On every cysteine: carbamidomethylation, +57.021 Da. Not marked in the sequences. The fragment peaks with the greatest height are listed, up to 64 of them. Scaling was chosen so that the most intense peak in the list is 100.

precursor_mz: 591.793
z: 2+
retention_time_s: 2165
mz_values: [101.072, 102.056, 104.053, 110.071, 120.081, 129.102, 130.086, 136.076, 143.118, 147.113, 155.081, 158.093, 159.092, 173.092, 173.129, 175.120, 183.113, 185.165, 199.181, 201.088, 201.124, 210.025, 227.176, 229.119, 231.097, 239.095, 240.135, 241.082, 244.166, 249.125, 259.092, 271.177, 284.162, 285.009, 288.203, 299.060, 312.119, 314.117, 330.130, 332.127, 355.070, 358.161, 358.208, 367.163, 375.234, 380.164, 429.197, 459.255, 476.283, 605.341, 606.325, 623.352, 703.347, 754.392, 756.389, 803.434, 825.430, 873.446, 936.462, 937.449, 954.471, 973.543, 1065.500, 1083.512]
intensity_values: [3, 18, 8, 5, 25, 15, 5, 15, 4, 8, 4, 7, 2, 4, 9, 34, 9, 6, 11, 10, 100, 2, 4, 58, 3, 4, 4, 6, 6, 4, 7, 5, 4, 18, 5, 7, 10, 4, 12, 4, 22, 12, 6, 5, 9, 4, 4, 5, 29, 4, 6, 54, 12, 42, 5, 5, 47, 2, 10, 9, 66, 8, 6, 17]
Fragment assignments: 175.120 y1 | 288.203 y2 | 375.234 y3 | 476.283 y4 | 623.352 y5 | 754.392 y6 | 825.430 y7 | 954.471 y8 | 1083.512 y9 | 229.119 b2 | 358.161 b3 | 429.197 b4 | 158.093 y1-NH3 | 271.177 y2-NH3 | 358.208 y3-NH3 | 459.255 y4-NH3 | 605.341 y5-H2O | 606.325 y5-NH3 | 936.462 y8-H2O | 937.449 y8-NH3 | 1065.500 y9-H2O | 201.124 a2 | 173.092 internal-EA-CO | 201.088 internal-EA | 231.097 internal-EE-CO | 241.082 internal-EE-H2O | 249.125 internal-FT | 259.092 internal-EE | 312.119 internal-EEA-H2O | 314.117 internal-EAM-H2O | 330.130 internal-EEA | 332.127 internal-EAM | 380.164 internal-MFT | 102.056 Imm-E | 104.053 Imm-M | 120.081 Imm-F
Best match: VEEAMFTSLR
Reliability: confident, 99%
Mods: none | Elemental formula: C51H83N13O17S | Theoretical neutral mass: 1181.5751 Da | Bond coverage: 9 of 9 | Protein: Dynein axonemal heavy chain 6 (DNAH6, Q9C0G6) | Order not shown by the fragments: none

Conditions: Biological source: Homo sapiens. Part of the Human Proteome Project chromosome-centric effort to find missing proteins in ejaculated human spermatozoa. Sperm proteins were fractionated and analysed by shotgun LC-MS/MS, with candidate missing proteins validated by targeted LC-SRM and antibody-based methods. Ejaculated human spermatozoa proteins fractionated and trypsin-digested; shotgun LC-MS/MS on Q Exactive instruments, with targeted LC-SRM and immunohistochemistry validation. Sample conditions: material: ejaculated spermatozoa. Proteins were subjected to digestion with trypsin. Method used for fragmentation: HCD.